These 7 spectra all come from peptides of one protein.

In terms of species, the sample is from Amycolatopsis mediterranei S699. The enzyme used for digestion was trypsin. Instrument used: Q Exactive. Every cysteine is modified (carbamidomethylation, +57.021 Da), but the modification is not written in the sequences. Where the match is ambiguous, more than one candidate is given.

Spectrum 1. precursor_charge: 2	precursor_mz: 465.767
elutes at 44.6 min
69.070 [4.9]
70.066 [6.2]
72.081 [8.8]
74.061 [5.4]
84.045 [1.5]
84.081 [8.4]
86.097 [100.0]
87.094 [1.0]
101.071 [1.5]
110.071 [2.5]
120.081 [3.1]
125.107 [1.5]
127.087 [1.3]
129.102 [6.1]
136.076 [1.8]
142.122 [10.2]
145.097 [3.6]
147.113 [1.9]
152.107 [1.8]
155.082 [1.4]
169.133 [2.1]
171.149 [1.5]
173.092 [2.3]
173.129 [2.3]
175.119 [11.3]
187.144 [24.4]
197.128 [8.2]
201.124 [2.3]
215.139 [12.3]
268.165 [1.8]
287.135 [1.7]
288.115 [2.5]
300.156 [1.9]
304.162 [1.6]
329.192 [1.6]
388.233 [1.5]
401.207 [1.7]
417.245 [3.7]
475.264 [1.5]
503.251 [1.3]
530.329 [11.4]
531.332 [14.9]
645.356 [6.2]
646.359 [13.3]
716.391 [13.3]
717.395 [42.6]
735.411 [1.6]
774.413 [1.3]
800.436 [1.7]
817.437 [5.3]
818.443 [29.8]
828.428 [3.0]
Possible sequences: {"ITADLLER": "99%"}
Fragment assignments: 175.119 -> y1 | 304.162 -> y2 | 417.245 -> y3 | 530.329 -> y4 | 645.356 -> y5 | 716.391 -> y6 | 817.437 -> y7 | 215.139 -> b2 | 401.207 -> b4 | 287.135 -> y2-NH3 | 197.128 -> b2-H2O | 268.165 -> b3-H2O | 187.144 -> a2 | 145.097 -> internal-TA-CO | 155.082 -> internal-TA-H2O | 173.092 -> internal-TA | 300.156 -> internal-ADL | 74.061 -> T immonium | 84.045 -> E-H2O immonium | 86.097 -> L/I immonium

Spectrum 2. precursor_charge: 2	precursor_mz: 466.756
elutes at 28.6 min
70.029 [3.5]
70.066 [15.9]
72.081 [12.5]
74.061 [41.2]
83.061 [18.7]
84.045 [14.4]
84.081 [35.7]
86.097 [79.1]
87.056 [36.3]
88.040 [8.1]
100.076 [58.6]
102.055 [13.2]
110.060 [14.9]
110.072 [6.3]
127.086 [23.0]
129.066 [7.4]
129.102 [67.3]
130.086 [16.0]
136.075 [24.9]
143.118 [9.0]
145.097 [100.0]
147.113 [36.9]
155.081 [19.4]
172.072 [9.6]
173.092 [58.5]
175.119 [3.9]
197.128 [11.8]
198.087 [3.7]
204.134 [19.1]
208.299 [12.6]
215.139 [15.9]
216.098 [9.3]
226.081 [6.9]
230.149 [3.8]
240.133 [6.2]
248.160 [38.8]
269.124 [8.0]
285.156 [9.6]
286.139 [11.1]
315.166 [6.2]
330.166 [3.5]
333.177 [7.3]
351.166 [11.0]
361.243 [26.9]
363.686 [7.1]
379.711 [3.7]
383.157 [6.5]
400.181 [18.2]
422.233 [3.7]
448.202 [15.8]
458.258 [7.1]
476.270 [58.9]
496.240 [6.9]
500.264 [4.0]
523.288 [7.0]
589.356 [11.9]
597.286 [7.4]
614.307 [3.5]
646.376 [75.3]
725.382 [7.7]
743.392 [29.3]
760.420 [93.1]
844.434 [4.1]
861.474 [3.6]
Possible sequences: {"ATNGIDLTK": "99%"}
Fragment assignments: 147.113 -> y1 | 248.160 -> y2 | 361.243 -> y3 | 476.270 -> y4 | 589.356 -> y5 | 646.376 -> y6 | 760.420 -> y7 | 861.474 -> y8 | 173.092 -> b2 | 129.102 -> y1-H2O | 130.086 -> y1-NH3 | 230.149 -> y2-H2O | 458.258 -> y4-H2O | 743.392 -> y7-NH3 | 844.434 -> y8-NH3 | 422.233 -> y8-H2O 2+ | 155.081 -> b2-H2O | 269.124 -> b3-H2O | 145.097 -> a2 | 172.072 -> internal-NG | 197.128 -> internal-LT-H2O | 198.087 -> internal-TN-H2O | 215.139 -> internal-LT | 216.098 -> internal-TN | 285.156 -> internal-NGI | 286.139 -> internal-GID | 330.166 -> internal-DLT | 400.181 -> internal-NGID | 74.061 -> T immonium | 84.081 -> K-NH3 immonium | 86.097 -> L/I immonium | 87.056 -> N immonium | 88.040 -> D immonium

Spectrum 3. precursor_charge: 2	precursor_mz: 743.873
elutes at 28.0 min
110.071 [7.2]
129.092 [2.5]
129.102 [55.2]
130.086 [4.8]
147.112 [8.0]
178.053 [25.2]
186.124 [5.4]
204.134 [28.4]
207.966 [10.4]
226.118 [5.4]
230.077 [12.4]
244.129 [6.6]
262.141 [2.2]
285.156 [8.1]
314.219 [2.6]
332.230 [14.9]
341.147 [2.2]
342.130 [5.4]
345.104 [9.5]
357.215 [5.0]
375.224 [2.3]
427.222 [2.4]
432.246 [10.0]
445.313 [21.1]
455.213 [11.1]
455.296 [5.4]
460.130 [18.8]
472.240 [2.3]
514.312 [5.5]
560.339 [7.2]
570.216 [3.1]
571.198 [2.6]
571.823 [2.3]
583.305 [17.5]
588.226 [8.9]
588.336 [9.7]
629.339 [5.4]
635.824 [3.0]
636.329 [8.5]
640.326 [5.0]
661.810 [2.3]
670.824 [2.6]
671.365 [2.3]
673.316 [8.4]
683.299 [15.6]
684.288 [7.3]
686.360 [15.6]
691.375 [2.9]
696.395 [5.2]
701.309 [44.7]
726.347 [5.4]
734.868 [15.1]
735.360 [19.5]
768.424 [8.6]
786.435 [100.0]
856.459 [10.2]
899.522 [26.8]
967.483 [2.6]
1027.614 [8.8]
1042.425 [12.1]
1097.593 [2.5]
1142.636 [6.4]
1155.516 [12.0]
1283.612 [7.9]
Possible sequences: {"DNDDKLPEDLKGK": "99%"}
Fragment assignments: 147.112 -> y1 | 204.134 -> y2 | 332.230 -> y3 | 445.313 -> y4 | 560.339 -> y5 | 786.435 -> y7 | 899.522 -> y8 | 1027.614 -> y9 | 514.312 -> y9 2+ | 1142.636 -> y10 | 571.823 -> y10 2+ | 629.339 -> y11 2+ | 686.360 -> y12 2+ | 230.077 -> b2 | 345.104 -> b3 | 460.130 -> b4 | 588.226 -> b5 | 701.309 -> b6 | 1042.425 -> b9 | 1155.516 -> b10 | 1283.612 -> b11 | 670.824 -> b12 2+ | 129.102 -> y1-H2O | 130.086 -> y1-NH3 | 186.124 -> y2-H2O | 314.219 -> y3-H2O | 671.365 -> y6-H2O | 768.424 -> y7-H2O | 570.216 -> b5-H2O | 571.198 -> b5-NH3 | 683.299 -> b6-H2O | 684.288 -> b6-NH3 | 661.810 -> b12-H2O 2+ | 673.316 -> a6 | 734.868 -> p-H2O 2+ | 735.360 -> p-NH3 2+ | 244.129 -> internal-DK | 342.130 -> internal-PED | 357.215 -> internal-DKL | 455.213 -> internal-LPED | 472.240 -> internal-DDKL | 583.305 -> internal-PEDLK | 640.326 -> internal-PEDLKG

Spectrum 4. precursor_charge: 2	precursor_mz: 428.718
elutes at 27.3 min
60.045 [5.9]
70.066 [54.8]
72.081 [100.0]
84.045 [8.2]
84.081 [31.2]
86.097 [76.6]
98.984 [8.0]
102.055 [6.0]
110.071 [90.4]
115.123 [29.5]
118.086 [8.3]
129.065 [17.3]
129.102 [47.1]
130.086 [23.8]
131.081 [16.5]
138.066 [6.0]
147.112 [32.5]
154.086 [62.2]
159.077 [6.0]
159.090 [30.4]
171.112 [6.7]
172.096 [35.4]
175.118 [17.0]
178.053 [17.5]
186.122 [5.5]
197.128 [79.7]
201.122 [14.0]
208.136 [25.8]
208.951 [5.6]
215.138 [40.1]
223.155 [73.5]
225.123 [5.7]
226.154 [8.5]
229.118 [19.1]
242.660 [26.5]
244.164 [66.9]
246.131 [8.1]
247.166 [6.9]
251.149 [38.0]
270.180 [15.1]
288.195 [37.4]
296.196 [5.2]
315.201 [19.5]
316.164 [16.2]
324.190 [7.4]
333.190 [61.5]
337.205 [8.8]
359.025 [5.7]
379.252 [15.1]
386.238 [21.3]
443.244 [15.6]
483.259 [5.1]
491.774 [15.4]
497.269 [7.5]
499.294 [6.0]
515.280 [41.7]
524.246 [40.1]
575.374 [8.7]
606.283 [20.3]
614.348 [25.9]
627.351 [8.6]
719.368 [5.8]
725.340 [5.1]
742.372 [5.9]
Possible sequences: {"HIGTDWK": "95%"}
Fragment assignments: 147.112 -> y1 | 333.190 -> y2 | 606.283 -> y5 | 719.368 -> y6 | 251.149 -> b2 | 524.246 -> b5 | 129.102 -> y1-H2O | 130.086 -> y1-NH3 | 316.164 -> y2-NH3 | 223.155 -> a2 | 84.081 -> K-NH3 immonium | 86.097 -> L/I immonium | 110.071 -> H immonium | 159.090 -> W immonium
Looks chimeric with: ELVEAAPK (2+, m/z 428.74): 244.164 -> y2 | 315.201 -> y3 | 386.238 -> y4 | 515.280 -> y5 | 614.348 -> y6

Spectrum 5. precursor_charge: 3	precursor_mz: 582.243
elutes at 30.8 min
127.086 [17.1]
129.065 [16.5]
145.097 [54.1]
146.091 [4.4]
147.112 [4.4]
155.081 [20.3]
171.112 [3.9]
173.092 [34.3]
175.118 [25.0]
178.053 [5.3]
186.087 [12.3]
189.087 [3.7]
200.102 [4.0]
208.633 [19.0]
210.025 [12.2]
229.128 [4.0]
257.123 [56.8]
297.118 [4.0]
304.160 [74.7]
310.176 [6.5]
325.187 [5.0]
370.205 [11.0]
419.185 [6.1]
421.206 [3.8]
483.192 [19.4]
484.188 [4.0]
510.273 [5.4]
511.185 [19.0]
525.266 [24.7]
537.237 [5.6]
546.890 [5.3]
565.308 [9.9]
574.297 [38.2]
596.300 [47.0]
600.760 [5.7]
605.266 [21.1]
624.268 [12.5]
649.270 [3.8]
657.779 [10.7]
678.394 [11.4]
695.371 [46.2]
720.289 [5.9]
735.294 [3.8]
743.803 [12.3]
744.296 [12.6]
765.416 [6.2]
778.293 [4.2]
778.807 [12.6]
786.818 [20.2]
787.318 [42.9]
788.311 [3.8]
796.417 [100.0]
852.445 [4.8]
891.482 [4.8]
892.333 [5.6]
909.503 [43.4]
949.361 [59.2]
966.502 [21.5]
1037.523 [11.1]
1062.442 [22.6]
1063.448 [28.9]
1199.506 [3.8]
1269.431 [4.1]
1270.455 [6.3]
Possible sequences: {"ATSGDNHLGGDDWDER": "99%"}
Fragment assignments: 175.118 -> y1 | 304.160 -> y2 | 419.185 -> y3 | 605.266 -> y4 | 720.289 -> y5 | 892.333 -> y7 | 949.361 -> y8 | 1062.442 -> y9 | 1199.506 -> y10 | 786.818 -> y14 2+ | 173.092 -> b2 | 778.293 -> y14-NH3 2+ | 155.081 -> b2-H2O | 145.097 -> a2 | 1063.448 -> y9 isotope

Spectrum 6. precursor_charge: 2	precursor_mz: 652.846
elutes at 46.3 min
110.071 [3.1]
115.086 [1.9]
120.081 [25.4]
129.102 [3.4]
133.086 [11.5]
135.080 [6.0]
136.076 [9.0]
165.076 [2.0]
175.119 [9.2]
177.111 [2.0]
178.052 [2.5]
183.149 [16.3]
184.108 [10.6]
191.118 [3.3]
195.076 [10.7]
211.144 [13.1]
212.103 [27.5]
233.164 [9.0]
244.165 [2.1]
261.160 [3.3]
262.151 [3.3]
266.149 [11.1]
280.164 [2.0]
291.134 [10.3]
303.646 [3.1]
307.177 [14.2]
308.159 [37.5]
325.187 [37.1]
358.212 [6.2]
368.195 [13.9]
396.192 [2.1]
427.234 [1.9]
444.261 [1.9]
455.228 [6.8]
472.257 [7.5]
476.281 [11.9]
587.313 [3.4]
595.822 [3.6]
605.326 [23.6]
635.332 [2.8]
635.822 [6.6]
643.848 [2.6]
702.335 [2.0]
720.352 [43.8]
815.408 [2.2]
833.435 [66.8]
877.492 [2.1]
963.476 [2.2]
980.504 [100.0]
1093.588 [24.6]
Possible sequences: {"NPLFLDETLSR": "99%"}
Fragment assignments: 175.119 -> y1 | 262.151 -> y2 | 476.281 -> y4 | 605.326 -> y5 | 720.352 -> y6 | 833.435 -> y7 | 980.504 -> y8 | 1093.588 -> y9 | 595.822 -> y10 2+ | 212.103 -> b2 | 325.187 -> b3 | 472.257 -> b4 | 358.212 -> y3-NH3 | 587.313 -> y5-H2O | 702.335 -> y6-H2O | 963.476 -> y8-NH3 | 195.076 -> b2-NH3 | 307.177 -> b3-H2O | 308.159 -> b3-NH3 | 455.228 -> b4-NH3 | 184.108 -> a2 | 444.261 -> a4 | 183.149 -> internal-PL-CO | 211.144 -> internal-PL | 233.164 -> internal-LF-CO | 261.160 -> internal-LF | 120.081 -> F immonium

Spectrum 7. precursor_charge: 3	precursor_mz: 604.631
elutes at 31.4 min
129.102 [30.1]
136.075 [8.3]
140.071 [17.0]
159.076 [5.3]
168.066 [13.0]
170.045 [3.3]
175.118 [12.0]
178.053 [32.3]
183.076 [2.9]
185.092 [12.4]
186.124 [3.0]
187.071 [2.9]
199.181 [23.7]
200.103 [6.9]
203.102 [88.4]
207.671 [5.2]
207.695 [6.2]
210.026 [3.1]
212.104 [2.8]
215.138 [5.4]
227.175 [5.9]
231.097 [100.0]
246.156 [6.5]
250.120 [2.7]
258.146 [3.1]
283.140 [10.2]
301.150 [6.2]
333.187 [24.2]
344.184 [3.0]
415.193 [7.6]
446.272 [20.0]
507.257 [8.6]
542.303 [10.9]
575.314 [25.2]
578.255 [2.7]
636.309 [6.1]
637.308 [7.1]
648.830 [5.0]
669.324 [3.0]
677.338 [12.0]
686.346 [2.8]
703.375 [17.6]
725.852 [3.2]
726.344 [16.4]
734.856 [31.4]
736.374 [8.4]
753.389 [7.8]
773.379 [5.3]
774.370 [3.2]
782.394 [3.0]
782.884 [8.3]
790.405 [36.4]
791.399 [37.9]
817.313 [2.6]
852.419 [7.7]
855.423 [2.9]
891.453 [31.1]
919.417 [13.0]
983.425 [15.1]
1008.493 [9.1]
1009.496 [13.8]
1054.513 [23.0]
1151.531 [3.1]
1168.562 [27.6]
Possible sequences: {"TEIDGKNYTSQEISAR": "99%"}
Fragment assignments: 175.118 -> y1 | 246.156 -> y2 | 333.187 -> y3 | 446.272 -> y4 | 575.314 -> y5 | 703.375 -> y6 | 790.405 -> y7 | 891.453 -> y8 | 1054.513 -> y9 | 1168.562 -> y10 | 648.830 -> y11 2+ | 677.338 -> y12 2+ | 734.856 -> y13 2+ | 791.399 -> y14 2+ | 231.097 -> b2 | 344.184 -> b3 | 686.346 -> y6-NH3 | 773.379 -> y7-NH3 | 1151.531 -> y10-NH3 | 725.852 -> y13-H2O 2+ | 726.344 -> y13-NH3 2+ | 782.394 -> y14-H2O 2+ | 782.884 -> y14-NH3 2+ | 203.102 -> a2 | 159.076 -> internal-SA | 186.124 -> internal-GK | 301.150 -> internal-DGK | 415.193 -> internal-DGKN | 507.257 -> internal-KNYT | 136.075 -> Y immonium

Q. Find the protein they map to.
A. Chaperone protein DnaK (dnaK, A0A9R0P7W7).

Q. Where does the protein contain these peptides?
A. HIGTDWK (72-78), TEIDGKNYTSQEISAR (79-94), ATSGDNHLGGDDWDER (192-207), ATNGIDLTK (218-226), NPLFLDETLSR (265-275), ITADLLER (281-288), DNDDKLPEDLKGK (526-538).

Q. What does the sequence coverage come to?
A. They cover 13% of the protein, 80 of its 624 residues.